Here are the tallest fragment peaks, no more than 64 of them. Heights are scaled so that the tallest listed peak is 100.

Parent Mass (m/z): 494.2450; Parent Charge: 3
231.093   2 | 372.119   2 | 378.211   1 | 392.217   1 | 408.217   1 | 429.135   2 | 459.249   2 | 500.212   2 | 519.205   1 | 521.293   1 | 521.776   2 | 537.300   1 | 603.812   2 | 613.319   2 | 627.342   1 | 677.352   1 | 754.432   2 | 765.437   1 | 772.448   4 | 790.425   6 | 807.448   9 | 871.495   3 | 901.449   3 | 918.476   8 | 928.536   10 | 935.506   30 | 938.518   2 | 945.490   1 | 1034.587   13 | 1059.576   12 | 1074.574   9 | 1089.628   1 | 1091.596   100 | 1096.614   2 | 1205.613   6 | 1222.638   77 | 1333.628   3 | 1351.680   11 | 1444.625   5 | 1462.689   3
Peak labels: 537.300 = y_4; 807.448 = y_7; 935.506 = y_8; 1034.587 = y_9; 1091.596 = y_10; 1222.638 = y_11; 408.217 = y_11^3; 1351.680 = y_12; 790.425 = y_7-NH3; 918.476 = y_8-NH3; 1074.574 = y_10-NH3; 1205.613 = y_11-NH3; 372.119 = b_3-H2O; 429.135 = b_4-H2O; 231.093 = a_2
Candidates, best first:
#1 EEMGVQGGRAKRY - secure
Molecular formula: C61H101N21O20S
Calculated mass: 1479.7252 Da
Explained intensity: 80%
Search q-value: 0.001
Source protein: Protein CASC3 (CASC3, O15234)
Protein's organism: Homo sapiens
Neutral mass: 1479.713 Da
Residues the ladder does not order: G7-R9, A10-Y13

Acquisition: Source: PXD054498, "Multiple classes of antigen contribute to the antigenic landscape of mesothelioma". The sample is from Homo sapiens. Proteolytic digestion was not part of the sample preparation. The mass spectrometer was Bruker Daltonics timsTOF series.